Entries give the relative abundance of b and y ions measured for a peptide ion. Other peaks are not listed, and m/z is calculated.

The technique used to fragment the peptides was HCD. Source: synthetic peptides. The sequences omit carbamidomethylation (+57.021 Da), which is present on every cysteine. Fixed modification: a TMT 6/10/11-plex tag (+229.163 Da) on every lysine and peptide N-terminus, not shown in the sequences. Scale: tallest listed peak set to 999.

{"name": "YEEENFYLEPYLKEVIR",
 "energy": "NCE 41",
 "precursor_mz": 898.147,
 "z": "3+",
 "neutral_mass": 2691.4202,
 "peak_list": [[175.119, 370, "y_1"], [288.203, 50, "y_2"], [387.271, 160, "y_3"], [393.234, 270, "b_1"], [493.832, 30, "y_6^2"], [516.314, 70, "y_4"], [522.276, 340, "b_2"], [575.363, 20, "y_7^2"], [623.890, 370, "y_8^2"], [651.319, 400, "b_3"], [688.411, 40, "y_9^2"], [744.953, 10, "y_10^2"], [780.361, 509, "b_4"], [873.572, 70, "y_5"], [894.404, 999, "b_5"], [986.656, 60, "y_6"], [1041.473, 410, "b_6"], [1149.719, 40, "y_7"], [1204.536, 140, "b_7"], [1246.772, 390, "y_8"], [1317.620, 30, "b_8"], [1375.815, 90, "y_9"], [1446.663, 30, "b_9"], [1488.899, 60, "y_10"], [1651.962, 20, "y_11"]]}

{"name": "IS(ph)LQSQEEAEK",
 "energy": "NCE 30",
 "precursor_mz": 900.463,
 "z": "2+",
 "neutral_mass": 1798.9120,
 "peak_list": [[343.254, 859, "b_1"], [376.276, 999, "y_1"], [505.318, 300, "y_2"], [510.253, 180, "b_2"], [576.355, 559, "y_3"], [623.337, 90, "b_3"], [705.398, 380, "y_4"], [751.395, 230, "b_4"], [834.441, 310, "y_5"], [838.427, 20, "b_5"], [962.499, 200, "y_6"], [1049.531, 569, "y_7"], [1095.528, 40, "b_7"], [1177.590, 290, "y_8"], [1224.571, 60, "b_8"], [1290.674, 310, "y_9"], [1424.651, 60, "b_10"], [1457.672, 40, "y_10"]]}

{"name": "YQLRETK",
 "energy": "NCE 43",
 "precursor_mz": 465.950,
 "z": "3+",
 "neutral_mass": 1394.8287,
 "peak_list": [[376.276, 869, "y_1"], [381.737, 80, "y_4^2"], [393.234, 519, "b_1"], [395.742, 200, "b_4^2"], [438.279, 90, "y_5^2"], [477.323, 629, "y_2"], [502.309, 150, "y_6^2"], [510.787, 60, "b_6^2"], [521.292, 999, "b_2"], [606.366, 529, "y_3"], [634.376, 300, "b_3"]]}

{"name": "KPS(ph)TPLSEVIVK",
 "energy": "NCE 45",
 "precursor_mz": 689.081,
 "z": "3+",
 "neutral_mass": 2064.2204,
 "peak_list": [[294.218, 240, "b_1^2"], [294.718, 50, "y_3^2"], [342.744, 60, "b_2^2"], [376.276, 999, "y_1"], [475.344, 549, "y_2"], [587.428, 420, "b_1"], [588.428, 450, "y_3"], [687.497, 110, "y_4"], [816.539, 60, "y_5"], [903.571, 90, "y_6"], [1016.655, 20, "y_7"], [1113.708, 30, "y_8"]]}

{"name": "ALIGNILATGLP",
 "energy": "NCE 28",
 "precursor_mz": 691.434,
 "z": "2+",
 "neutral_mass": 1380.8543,
 "peak_list": [[116.071, 599, "y_1"], [229.155, 200, "y_2"], [286.176, 40, "y_3"], [387.224, 40, "y_4"], [527.375, 80, "b_3"], [698.440, 360, "b_5"], [811.524, 999, "b_6"], [924.608, 320, "b_7"], [995.645, 200, "b_8"], [1096.693, 80, "b_9"], [1153.714, 360, "b_10"], [1266.798, 120, "b_11"]]}

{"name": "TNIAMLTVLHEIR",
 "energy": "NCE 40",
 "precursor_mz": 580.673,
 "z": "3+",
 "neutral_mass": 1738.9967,
 "peak_list": [[175.119, 220, "y_1"], [277.656, 180, "y_4^2"], [288.203, 310, "y_2"], [331.218, 60, "b_1"], [334.198, 60, "y_5^2"], [383.732, 10, "y_6^2"], [417.246, 150, "y_3"], [445.261, 529, "b_2"], [554.305, 340, "y_4"], [558.345, 649, "b_3"], [629.382, 999, "b_4"], [667.389, 360, "y_5"], [760.422, 579, "b_5"], [766.457, 220, "y_6"], [867.505, 320, "y_7"], [873.507, 110, "b_6"], [974.554, 70, "b_7"], [980.589, 140, "y_8"], [1111.629, 70, "y_9"], [1182.666, 20, "y_10"]]}

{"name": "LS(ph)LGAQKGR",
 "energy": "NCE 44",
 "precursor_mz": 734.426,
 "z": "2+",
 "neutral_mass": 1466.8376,
 "peak_list": [[175.119, 999, "y_1"], [232.140, 240, "y_2"], [343.254, 959, "b_1"], [423.261, 100, "y_6^2"], [479.803, 170, "y_7^2"], [589.398, 290, "y_3"], [788.494, 130, "y_5"], [845.515, 529, "y_6"], [958.600, 400, "y_7"]]}

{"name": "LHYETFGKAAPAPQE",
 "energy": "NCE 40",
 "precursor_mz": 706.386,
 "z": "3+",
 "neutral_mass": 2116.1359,
 "peak_list": [[148.060, 80, "y_1"], [240.660, 110, "b_2^2"], [276.119, 210, "y_2"], [322.192, 140, "b_3^2"], [343.254, 519, "b_1"], [373.172, 999, "y_3"], [386.713, 380, "b_4^2"], [437.237, 190, "b_5^2"], [444.209, 50, "y_4"], [480.313, 759, "b_2"], [510.771, 10, "b_6^2"], [539.282, 40, "b_7^2"], [541.262, 40, "y_5"], [643.377, 130, "b_3"], [717.911, 410, "b_8^2"], [753.429, 410, "b_9^2"], [772.419, 140, "b_4"], [788.948, 330, "b_10^2"], [837.474, 60, "b_11^2"], [872.993, 60, "b_12^2"], [873.467, 100, "b_5"], [1020.535, 20, "b_6"], [1077.557, 20, "b_7"]]}